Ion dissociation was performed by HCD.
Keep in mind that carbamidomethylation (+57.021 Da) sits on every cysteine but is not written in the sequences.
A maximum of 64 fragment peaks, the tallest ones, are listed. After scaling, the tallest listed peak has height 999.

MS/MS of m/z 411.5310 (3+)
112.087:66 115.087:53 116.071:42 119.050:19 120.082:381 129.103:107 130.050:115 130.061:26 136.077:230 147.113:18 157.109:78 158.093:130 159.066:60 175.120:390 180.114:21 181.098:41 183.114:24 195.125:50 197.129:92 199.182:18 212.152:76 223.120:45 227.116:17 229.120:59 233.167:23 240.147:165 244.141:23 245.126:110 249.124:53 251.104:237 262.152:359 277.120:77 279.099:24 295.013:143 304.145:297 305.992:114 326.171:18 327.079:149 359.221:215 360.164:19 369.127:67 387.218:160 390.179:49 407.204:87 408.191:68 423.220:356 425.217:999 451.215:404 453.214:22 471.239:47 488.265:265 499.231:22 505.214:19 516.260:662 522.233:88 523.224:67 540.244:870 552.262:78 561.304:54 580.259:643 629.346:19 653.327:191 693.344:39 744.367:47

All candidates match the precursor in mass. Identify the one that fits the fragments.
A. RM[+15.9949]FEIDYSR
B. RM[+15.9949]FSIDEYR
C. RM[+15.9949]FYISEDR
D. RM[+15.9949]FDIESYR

The answer is A.

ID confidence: 99%
Fragment ions:
112.09	Imm-R-NH3
120.08	Imm-F
136.08	Imm-Y
157.11	y1-H2O
158.09	y1-NH3
175.12	y1
229.12	internal-ID
240.15	b2-CH4SO
244.14	y2-H2O
245.13	y2-NH3
249.12	internal-FE-CO
251.10	internal-YS
262.15	y2
277.12	internal-FE
279.10	internal-DY
304.15	b2
387.22	b3-CH4SO
407.20	y3-H2O
408.19	y3-NH3
423.22	a3
425.22	y3
451.22	b3
516.26	b4-CH4SO
522.23	y4-H2O
540.24	y4
552.26	a4
580.26	b4
629.35	b5-CH4SO
653.33	y5
693.34	b5
744.37	b6-CH4SO